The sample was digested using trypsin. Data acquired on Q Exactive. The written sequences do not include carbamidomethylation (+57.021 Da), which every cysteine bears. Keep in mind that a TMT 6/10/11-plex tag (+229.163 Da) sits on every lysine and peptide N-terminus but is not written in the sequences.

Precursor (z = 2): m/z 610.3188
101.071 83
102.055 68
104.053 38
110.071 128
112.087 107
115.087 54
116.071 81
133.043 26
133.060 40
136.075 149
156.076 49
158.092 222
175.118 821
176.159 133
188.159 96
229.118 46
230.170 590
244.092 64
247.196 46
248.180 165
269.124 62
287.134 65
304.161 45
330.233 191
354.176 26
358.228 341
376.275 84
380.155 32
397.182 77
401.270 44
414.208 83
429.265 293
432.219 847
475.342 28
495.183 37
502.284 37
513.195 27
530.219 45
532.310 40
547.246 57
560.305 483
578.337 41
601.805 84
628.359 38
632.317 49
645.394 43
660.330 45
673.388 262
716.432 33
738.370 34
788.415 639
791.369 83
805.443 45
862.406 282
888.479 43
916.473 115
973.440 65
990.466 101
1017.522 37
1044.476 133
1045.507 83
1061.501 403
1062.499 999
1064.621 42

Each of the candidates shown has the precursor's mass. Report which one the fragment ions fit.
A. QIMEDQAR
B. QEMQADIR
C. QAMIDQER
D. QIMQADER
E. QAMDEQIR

It's C: QAMIDQER. Matches (b and y ions) = 4 for A, 4 for B, 14 for C, 6 for D and 8 for E.

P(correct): 0.99
What each peak is: imm. Q at 101.071, imm. E at 102.055, imm. M at 104.053, imm. R-NH3 at 112.087, y_1-NH3 at 158.092, y_1 at 175.118, internal ID at 229.118, tag ion at 230.170, internal DQ at 244.092, y_2-NH3 at 287.134, y_2 at 304.161, a_1 at 330.233, b_1 at 358.228, a_2 at 401.270, y_3-H2O at 414.208, b_2 at 429.265, y_3 at 432.219, y_4-NH3 at 530.219, a_3 at 532.310, y_4 at 547.246, b_3 at 560.305, prec-NH3^2+ at 601.805, a_4 at 645.394, y_5 at 660.330, b_4 at 673.388, b_5 at 788.415, y_6 at 791.369, y_7 at 862.406, a_6 at 888.479, b_6 at 916.473, a_7 at 1017.522, b_7 at 1045.507